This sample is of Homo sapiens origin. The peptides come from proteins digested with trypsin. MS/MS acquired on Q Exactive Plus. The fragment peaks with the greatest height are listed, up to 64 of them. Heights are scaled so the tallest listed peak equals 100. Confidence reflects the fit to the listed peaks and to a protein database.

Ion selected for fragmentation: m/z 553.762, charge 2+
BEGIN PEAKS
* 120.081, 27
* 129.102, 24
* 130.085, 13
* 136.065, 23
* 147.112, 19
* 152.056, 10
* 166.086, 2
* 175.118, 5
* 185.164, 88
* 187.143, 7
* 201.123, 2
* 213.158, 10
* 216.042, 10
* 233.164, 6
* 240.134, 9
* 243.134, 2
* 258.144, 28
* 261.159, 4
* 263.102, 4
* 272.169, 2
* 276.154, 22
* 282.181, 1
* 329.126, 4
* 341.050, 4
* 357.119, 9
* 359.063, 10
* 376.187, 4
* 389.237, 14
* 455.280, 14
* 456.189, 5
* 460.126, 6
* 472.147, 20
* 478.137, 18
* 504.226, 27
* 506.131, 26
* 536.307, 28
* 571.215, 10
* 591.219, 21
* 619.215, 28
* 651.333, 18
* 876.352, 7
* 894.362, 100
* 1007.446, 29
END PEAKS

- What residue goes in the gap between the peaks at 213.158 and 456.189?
  The spacing comes out at 243.031. That corresponds to tyrosine (Y) with phosphorylation, residue mass 243.030.

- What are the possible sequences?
  VIY[Phospho]DFIEK
Match confidence: very strong, 99%

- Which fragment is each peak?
  894.362 = y6, 185.164 = a2, 1007.446 = y7, 619.215 = internal-IY[Phospho]DF, 536.307 = y4, 258.144 = y2-H2O, 120.081 = Imm-F, 504.226 = y7++, 506.131 = internal-Y[Phospho]DF, 129.102 = y1-H2O, 276.154 = y2, 472.147 = internal-IY[Phospho]D, 147.112 = y1, 651.333 = y5, 389.237 = y3, 130.085 = y1-NH3, 213.158 = b2, 359.063 = internal-Y[Phospho]D, 571.215 = b4, 216.042 = Imm-Y(ph), 357.119 = internal-IY[Phospho], 876.352 = y6-H2O, 233.164 = internal-FI-CO, 456.189 = b3, 329.126 = internal-IY[Phospho]-CO, 263.102 = internal-DF, 376.187 = internal-DFI, 261.159 = internal-FI, 243.134 = internal-IE